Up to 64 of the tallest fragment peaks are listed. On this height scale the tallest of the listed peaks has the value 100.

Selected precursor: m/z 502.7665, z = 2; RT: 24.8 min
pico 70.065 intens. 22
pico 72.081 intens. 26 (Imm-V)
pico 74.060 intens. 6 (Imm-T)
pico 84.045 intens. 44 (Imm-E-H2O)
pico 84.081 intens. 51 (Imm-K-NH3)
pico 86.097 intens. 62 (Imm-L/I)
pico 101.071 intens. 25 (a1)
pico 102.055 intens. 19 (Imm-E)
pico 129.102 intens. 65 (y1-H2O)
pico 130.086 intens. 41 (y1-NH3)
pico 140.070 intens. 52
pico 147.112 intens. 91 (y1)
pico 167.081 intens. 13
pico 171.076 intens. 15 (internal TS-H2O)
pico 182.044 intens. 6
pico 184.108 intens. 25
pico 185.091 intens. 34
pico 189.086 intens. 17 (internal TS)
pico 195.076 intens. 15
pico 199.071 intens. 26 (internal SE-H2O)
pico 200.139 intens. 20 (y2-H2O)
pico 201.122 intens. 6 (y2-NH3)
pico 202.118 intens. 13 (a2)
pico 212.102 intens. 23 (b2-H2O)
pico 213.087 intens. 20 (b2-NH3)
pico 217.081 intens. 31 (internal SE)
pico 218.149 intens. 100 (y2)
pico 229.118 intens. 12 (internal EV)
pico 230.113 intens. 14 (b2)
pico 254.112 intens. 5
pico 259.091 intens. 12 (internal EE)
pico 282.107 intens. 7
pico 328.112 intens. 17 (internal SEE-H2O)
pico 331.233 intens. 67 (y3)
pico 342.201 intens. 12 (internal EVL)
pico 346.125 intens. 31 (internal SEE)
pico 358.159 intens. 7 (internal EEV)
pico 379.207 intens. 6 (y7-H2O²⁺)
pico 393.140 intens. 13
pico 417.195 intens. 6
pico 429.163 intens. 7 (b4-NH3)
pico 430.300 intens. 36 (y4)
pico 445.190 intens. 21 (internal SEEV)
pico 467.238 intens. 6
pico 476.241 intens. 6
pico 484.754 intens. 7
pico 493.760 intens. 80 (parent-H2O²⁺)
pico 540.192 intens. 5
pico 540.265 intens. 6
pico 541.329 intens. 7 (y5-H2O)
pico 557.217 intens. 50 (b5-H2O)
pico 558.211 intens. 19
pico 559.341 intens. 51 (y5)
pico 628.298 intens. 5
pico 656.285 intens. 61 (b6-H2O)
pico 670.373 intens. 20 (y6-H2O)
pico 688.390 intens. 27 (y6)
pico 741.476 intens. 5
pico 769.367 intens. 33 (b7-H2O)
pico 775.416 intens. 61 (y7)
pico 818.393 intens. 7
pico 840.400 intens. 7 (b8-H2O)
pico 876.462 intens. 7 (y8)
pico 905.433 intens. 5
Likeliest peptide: QTSEEVLAK (confidence 99%)
Error: -0.1 ppm; Bond coverage: 8 of 8; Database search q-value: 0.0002; Protein's organism: Mytilus edulis; Order not fixed by the main ion series: none

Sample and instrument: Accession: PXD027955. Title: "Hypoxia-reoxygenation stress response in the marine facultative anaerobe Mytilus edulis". Sampled organism(s): Mytilus edulis. Digestion: trypsin. Recorded on Q Exactive.